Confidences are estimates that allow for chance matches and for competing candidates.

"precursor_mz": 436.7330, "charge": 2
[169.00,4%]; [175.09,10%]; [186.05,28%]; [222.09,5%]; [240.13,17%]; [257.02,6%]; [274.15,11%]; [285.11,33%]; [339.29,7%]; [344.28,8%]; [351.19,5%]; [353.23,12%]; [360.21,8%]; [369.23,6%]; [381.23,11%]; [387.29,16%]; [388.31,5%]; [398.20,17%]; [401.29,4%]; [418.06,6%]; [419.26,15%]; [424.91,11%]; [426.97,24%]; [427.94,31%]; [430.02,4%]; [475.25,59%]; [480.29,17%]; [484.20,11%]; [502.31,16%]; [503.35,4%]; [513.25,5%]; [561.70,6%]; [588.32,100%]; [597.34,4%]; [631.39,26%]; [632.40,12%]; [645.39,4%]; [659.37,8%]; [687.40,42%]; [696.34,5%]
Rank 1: ANVLDNAR - firm, 99%
Elemental formula: C35H61N13O13
Calculated mass: 871.4512 Da
Matched intensity: 58%
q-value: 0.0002
Assignments: {"y5": 588.32, "y4": 475.25, "y6": 687.40, "b3": 285.11, "precursor-H2O^2+": 427.94, "b2": 186.05, "b4": 398.20, "b4-NH3": 381.23, "y1": 175.09, "y6^2+": 344.28, "y3": 360.21, "b5": 513.25, "y7^2+": 401.29, "b2-NH3": 169.00}

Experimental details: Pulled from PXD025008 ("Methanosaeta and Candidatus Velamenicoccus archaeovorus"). Conditions of this sample: run type: fraction series; organism: Methanosaeta and Candidatus Velamenicoccus archaeovorus (enrichment culture); material: cells; medium: methanogenic medium with limonene as carbon source; extract: 10 000 S pellet (10kS cells); fraction: gel slice 04. Cleaved with trypsin. Peptides were fragmented with CID and the spectra were recorded on LTQ Orbitrap Velos. Fragment m/z values are accurate only to about 0.5.